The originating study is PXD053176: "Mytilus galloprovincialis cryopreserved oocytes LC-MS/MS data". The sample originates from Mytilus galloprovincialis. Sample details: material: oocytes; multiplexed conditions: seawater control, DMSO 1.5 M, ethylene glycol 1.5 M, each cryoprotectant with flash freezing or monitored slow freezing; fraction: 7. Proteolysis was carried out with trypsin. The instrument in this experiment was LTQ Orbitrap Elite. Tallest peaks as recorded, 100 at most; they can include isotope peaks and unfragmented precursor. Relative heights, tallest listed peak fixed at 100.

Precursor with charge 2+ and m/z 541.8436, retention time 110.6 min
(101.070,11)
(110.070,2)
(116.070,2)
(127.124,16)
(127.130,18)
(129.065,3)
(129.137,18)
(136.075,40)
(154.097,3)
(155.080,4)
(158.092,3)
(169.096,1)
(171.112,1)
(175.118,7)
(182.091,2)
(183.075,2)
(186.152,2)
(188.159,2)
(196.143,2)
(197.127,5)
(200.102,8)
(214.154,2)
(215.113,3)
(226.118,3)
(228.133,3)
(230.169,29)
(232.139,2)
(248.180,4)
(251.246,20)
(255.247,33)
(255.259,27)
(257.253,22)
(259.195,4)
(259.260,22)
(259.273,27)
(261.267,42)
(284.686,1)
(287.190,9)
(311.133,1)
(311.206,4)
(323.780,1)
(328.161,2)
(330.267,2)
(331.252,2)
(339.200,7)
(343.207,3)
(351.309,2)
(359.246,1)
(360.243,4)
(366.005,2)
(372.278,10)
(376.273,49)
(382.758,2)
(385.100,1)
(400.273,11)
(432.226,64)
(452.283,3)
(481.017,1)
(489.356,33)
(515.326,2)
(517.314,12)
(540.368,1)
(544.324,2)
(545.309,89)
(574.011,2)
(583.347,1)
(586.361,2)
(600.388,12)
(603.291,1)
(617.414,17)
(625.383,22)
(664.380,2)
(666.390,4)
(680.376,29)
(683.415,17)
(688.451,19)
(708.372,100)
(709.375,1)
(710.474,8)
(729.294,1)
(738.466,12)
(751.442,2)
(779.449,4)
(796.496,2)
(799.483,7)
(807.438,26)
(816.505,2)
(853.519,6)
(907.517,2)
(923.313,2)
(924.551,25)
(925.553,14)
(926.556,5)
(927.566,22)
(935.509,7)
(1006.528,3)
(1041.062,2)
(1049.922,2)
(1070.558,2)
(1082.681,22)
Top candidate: (tmt)-GLPAGLIGR
Conf.: strong, 90%
Mods: a TMT 6/10/11-plex tag on the N-terminus
Chemical formula: C46[13C]4H88N13[15N]O12
Calculated monoisotopic mass: 1081.6811 Da
Explained intensity: 20%
Backbone bonds with an ion: 8 of 8
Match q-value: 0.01
Neutral mass: 1081.673 Da
Identified fragments:
127.124: reporter ion
127.130: reporter ion
129.137: reporter ion
158.092: y1-NH3
175.118: y1
215.113: y2-NH3
230.169: whole tag
232.139: y2
259.195: a1
287.190: b1
372.278: a2
400.273: b2
515.326: y5
586.361: y6
625.383: b5
666.390: y7-NH3
683.415: y7
710.474: a6
738.466: b6
796.496: y8
1082.681: prec
Probable second peptide in the scan: (tmt)-SDLYVQAQIK(tmt) [z=3] - y1 376.273, b2 432.226, y2 489.356, b3 545.309, y3 617.414, y4 688.451, b4 708.372, b5 807.438, y5 816.505, b7 1006.528